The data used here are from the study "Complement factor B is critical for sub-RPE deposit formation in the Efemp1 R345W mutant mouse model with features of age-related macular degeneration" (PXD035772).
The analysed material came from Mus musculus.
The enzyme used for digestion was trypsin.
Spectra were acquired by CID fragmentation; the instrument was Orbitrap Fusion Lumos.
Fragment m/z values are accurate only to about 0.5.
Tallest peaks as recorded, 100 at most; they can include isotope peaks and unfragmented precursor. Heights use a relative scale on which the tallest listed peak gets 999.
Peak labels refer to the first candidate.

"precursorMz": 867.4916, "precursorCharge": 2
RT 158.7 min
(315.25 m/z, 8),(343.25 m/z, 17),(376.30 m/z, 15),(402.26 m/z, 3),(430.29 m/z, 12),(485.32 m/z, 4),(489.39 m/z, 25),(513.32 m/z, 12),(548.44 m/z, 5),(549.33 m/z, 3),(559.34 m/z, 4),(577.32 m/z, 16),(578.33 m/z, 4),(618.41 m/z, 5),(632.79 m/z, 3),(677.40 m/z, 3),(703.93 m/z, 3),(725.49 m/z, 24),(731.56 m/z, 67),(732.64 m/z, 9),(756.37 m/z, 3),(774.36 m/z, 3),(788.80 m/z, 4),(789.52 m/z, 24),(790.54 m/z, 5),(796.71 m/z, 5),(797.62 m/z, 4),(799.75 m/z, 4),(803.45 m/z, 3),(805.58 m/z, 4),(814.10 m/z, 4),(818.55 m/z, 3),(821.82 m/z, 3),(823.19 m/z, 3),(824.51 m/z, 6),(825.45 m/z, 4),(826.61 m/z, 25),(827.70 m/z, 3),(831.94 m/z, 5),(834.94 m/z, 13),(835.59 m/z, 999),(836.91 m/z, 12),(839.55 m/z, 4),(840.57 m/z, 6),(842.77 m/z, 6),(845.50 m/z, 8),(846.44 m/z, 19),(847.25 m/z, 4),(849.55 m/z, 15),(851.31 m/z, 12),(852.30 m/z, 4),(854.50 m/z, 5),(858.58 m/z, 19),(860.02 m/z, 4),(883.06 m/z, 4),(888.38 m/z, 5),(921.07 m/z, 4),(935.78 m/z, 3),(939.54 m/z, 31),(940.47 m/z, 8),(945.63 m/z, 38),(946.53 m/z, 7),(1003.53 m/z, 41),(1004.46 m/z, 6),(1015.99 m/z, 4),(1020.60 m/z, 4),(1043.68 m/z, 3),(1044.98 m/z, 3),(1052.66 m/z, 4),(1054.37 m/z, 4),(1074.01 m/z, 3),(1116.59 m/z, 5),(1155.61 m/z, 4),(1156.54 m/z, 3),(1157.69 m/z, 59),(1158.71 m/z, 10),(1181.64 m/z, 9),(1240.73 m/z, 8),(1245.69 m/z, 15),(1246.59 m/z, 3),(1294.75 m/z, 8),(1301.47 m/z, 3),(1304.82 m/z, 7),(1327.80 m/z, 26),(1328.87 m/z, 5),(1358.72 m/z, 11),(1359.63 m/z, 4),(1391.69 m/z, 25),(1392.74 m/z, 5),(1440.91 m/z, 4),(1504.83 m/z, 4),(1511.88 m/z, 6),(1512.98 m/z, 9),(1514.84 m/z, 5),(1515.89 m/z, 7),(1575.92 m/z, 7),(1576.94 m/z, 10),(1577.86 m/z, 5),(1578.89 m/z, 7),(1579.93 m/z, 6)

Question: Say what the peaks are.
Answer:
* 489.39 = y2 +LK[+229.1629]
* 731.56 = y4 +LE
* 945.63 = y6 +VD
* 1157.69 = y8 +PD
* 1391.69 = y10 +SM[+15.9949]
* 789.52 = b5
* 1003.53 = b7 +VD
* 732.64 = y4+i
* 790.54 = b5+i
* 946.53 = y6+i
* 1004.46 = b7+i
* 1158.71 = y8+i
* 1392.74 = y10+i

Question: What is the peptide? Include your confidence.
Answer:
* [+229.1629]-ISM[+15.9949]PDVDLELK[+229.1629] [0.99]